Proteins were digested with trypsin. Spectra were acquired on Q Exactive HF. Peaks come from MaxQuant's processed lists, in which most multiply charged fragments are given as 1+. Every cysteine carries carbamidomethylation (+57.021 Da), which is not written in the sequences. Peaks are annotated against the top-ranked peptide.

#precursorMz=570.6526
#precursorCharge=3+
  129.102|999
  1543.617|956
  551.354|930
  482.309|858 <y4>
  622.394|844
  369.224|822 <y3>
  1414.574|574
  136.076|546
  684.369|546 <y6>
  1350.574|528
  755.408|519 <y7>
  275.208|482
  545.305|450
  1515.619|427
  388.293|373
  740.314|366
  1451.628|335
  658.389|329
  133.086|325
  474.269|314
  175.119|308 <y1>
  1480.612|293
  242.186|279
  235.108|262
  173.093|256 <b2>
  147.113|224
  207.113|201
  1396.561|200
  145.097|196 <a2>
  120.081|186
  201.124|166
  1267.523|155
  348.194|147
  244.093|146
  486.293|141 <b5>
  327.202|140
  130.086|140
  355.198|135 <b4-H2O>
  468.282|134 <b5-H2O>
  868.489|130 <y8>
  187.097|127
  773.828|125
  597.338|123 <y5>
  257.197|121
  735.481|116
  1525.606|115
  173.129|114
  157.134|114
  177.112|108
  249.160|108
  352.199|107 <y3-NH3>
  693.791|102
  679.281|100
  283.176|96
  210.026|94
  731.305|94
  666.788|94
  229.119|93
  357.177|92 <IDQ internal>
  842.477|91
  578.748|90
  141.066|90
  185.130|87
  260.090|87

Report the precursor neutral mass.
With 1.00728 as the proton mass, (m/z − 1.00728) × 3 = 1708.936 Da.

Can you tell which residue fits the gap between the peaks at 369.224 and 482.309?
They sit 113.085 apart, and that matches leucine or isoleucine (L/I) (residue mass 113.084).

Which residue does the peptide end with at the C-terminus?
Arginine, written R.

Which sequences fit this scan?
TALSLIDQLASDLPPR
Confidence: very strong
Other contenders: n/a

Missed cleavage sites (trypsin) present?
No missed cleavages.